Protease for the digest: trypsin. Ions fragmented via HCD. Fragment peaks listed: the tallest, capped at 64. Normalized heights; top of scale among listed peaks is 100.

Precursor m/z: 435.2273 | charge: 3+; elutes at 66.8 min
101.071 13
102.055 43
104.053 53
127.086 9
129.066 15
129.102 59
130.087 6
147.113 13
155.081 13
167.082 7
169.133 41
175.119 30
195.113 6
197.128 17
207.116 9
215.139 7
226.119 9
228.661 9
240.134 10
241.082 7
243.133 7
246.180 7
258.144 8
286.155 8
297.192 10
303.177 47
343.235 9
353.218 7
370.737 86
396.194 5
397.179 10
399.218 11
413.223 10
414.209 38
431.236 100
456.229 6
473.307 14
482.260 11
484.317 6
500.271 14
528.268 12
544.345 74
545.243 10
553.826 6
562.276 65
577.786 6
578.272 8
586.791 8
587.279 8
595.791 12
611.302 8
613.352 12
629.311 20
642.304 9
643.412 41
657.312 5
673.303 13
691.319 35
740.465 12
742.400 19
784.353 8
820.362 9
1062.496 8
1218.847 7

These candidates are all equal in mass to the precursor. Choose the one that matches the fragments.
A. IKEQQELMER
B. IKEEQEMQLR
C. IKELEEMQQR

Answer: C
A count of matched b and y ions gives 3 for A, 4 for B and 11 for C.

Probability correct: 0.99
Annotated peaks:
* 175.119 = y1+
* 303.177 = y2+
* 431.236 = y3+
* 562.276 = y4+
* 691.319 = y5+
* 820.362 = y6+
* 1062.496 = y8+
* 595.791 = y9++
* 484.317 = b4+
* 613.352 = b5+
* 742.400 = b6+
* 286.155 = y2-NH3+
* 413.223 = y3-H2O+
* 414.209 = y3-NH3+
* 545.243 = y4-NH3+
* 673.303 = y5-H2O+
* 586.791 = y9-H2O++
* 587.279 = y9-NH3++
* 353.218 = b3-H2O+
* 343.235 = a3+
* 215.139 = int(EL-CO)
* 240.134 = int(KE-H2O)
* 243.133 = int(EL)
* 258.144 = int(KE)
* 500.271 = int(KELE)
* 101.071 = imm. Q
* 102.055 = imm. E
* 104.053 = imm. M